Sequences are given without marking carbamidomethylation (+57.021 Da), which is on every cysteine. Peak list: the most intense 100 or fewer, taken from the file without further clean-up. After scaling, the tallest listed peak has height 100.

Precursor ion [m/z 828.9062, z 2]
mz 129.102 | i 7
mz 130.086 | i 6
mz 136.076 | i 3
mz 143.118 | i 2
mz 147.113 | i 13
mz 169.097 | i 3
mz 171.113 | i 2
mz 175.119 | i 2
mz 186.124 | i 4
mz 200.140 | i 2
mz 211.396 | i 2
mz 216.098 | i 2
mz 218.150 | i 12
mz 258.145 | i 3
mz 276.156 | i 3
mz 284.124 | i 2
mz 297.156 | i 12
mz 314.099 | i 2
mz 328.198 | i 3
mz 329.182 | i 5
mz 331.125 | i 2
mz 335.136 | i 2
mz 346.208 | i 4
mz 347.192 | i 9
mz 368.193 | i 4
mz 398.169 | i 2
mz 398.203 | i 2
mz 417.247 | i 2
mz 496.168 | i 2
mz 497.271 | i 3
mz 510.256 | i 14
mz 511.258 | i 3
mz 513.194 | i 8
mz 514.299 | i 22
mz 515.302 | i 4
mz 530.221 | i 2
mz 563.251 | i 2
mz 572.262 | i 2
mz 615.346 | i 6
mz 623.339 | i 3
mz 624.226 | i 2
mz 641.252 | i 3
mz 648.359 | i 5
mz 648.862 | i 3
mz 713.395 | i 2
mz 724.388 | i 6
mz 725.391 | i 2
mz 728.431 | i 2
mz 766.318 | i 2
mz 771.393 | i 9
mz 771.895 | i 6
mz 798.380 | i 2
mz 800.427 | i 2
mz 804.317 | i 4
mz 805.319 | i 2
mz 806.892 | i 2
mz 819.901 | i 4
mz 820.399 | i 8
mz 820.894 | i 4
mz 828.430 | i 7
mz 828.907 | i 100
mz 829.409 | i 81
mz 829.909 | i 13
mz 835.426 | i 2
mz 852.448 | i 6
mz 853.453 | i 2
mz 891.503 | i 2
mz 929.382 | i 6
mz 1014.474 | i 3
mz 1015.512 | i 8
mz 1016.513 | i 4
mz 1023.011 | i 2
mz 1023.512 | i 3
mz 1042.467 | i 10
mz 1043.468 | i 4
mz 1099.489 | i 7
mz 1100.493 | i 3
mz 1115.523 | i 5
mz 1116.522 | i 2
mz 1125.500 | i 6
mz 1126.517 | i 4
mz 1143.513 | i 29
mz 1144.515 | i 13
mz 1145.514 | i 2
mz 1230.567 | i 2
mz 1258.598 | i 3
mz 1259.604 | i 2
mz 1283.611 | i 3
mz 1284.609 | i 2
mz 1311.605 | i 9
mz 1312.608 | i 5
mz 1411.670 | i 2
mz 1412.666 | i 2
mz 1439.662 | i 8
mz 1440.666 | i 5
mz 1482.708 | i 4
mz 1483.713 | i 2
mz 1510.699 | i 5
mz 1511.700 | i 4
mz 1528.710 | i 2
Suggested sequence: DMDRTFYLTPAQAK (confident)
Modified residues: none
Elemental formula: C73H113N19O23S
Explained intensity: 76%
Cleavages seen: 10 of 13
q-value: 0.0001
Protein's organism: Synechocystis sp.
Observed mass: 1655.798 Da
Residues the ladder does not order: M2-D3, R4-F6
Ions assigned: 828.907: p 2+, 829.409: p 2+ iso1, 1143.513: b9, 514.299: y5, 829.909: p 2+ iso2, 147.113: y1, 1144.515: b9 iso1, 297.156: int. PAQ, 218.150: y2, 1042.467: b8, 771.393: y13 2+, 1311.605: b11, 1439.662: b12, 820.399: p-NH3 2+, 129.102: y1-H2O, 1125.500: b9-H2O, 615.346: y6, 130.086: y1-NH3, 929.382: b7, 771.895: y13 2+ iso1, 1510.699: b13, 648.359: y11 2+, 1440.666: b12 iso1, 1312.608: b11 iso1, 1115.523: a9, 329.182: y3-NH3, 1043.468: b8 iso1, 346.208: y3, 368.193: int. PAQA, 819.901: p-H2O 2+, 1482.708: a13, 515.302: y5 iso1, 820.894: p-NH3 2+ iso1, 1511.700: b13 iso1, 648.862: y11 2+ iso1, 1283.611: a11, 136.076: imm(Y), 328.198: y3-H2O, 169.097: int. PA, 1014.474: a8, 497.271: y5-NH3, 1411.670: a12, 1145.514: b9 iso2, 417.247: y4, 572.262: b9 2+, 1116.522: a9 iso1, 200.140: y2-H2O, 766.318: b6, 1284.609: a11 iso1, 1412.666: a12 iso1, 563.251: b9-H2O 2+, 1483.713: a13 iso1, 728.431: y7, 398.203: int. TPAQ

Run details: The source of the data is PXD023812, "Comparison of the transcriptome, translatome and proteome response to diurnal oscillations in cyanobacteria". Taxon: Synechocystis sp. PCC 6803 substr. GT-I. Sample details: strain: PCC 6803 substrain GT-I; material: cells; medium: BG-11; setting: turbidostat photobioreactor, artificial day-night light regime, 7% CO2. The digesting enzyme was trypsin. MS2 spectra: HCD, acquired on Q Exactive HF.